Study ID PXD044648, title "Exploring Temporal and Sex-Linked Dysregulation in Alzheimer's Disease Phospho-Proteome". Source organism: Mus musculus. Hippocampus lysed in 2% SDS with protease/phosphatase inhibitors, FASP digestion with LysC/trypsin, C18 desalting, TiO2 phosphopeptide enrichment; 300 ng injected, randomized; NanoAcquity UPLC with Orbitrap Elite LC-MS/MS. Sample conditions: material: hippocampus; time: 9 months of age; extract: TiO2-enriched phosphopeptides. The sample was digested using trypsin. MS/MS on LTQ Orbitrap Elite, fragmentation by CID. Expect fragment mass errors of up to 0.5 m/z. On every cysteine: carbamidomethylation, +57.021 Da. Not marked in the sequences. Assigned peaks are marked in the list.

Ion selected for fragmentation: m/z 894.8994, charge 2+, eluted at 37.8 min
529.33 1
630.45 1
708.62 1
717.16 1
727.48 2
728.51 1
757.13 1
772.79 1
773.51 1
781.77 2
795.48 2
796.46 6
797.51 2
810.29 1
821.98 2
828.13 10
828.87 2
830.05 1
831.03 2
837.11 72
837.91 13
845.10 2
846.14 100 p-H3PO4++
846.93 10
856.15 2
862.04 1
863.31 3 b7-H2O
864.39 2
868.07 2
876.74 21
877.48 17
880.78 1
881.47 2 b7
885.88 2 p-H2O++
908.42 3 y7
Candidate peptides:
1. EEQELHDIHS(ph)TRSK (40%)
2. EEQELHDIHSTRS(ph)K (30%)
3. EEQELHDIHST(ph)RSK (15%)
These differ only in where the modification sits.